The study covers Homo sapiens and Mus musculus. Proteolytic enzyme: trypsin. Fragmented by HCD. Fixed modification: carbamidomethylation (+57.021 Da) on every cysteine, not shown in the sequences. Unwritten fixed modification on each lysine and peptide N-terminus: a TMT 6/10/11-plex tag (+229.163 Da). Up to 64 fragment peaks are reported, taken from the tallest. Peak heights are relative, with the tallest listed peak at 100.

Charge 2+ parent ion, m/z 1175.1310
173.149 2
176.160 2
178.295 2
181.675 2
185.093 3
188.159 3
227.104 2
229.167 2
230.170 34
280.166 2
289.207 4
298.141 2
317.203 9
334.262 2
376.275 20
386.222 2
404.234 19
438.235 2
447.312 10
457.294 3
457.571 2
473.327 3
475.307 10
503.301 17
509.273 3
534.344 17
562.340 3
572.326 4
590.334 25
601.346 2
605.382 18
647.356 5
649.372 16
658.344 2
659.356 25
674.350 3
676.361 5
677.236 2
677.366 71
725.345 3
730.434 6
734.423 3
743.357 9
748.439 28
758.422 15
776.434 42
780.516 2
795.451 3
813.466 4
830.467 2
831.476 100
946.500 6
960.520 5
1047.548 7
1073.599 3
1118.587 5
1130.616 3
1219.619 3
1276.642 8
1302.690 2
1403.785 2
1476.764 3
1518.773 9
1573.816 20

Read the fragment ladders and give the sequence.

The uncharged mass of the precursor at m/z 1175.1310 (2+) is 2348.247 Da.

y series read C-terminus first; origin at water plus a proton (19.018):
y1 376.275: +357.257 = K(+229.16)
y2 447.312: +71.037 = A
y3 534.344: +87.032 = S
y4 605.382: +71.038 = A
y5 734.423: +129.041 = E
y6 831.476: +97.053 = P
y7 946.500: +115.024 = D
y8 1047.548: +101.048 = T
y9 1118.587: +71.039 = A
y10 1219.619: +101.032 = T
y11 1276.642: +57.023 = G
y13 1476.764: +200.122 = a gap that could be L/I + S, or T + V
y14 1573.816: +97.052 = P
From: last y ion; to: whole peptide (MH+); difference: 775.44 = an unread stretch

Stepping through the b ions from the N-terminus, beginning from a proton (1.007):
b1 317.203: +316.196 = S with the terminal +229.16
b2 404.234: +87.031 = S
b3 503.301: +99.067 = V
b4 590.334: +87.033 = S
b5 677.366: +87.032 = S
b6 776.434: +99.068 = V
b8 960.520: +184.086 = a gap that could be P + S
b9 1073.599: +113.079 = L/I
b10 1130.616: +57.017 = G
b12 1302.690: +172.074 = a gap that could be A + T
b14 1518.773: +216.083 = a gap that could be D + T, or E + S

The complement of y 1476.764 lies 87.02 from b 960.520: S

Peptide match SSVSSVPSLGTATDPEASAK; calc. mass 2348.248 Da. Note that the steps do not separate L from I.

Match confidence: confident
Peak identities:
int(PS)	185.093
int(PE)	227.104
cleaved tag	230.170
a1	289.207
int(PEA)	298.141
b1	317.203
y1	376.275
b2-H2O	386.222
b2	404.234
y2	447.312
a3	475.307
b3	503.301
y3	534.344
a4	562.340
b4-H2O	572.326
b4	590.334
y4	605.382
a5	649.372
b5-H2O	659.356
b5	677.366
y5	734.423
a6	748.439
b6-H2O	758.422
b6	776.434
y6-H2O	813.466
y6	831.476
y7	946.500
b8	960.520
y8	1047.548
b9	1073.599
y9	1118.587
b10	1130.616
y10	1219.619
y11	1276.642
b12	1302.690
y13	1476.764
b14	1518.773
y14	1573.816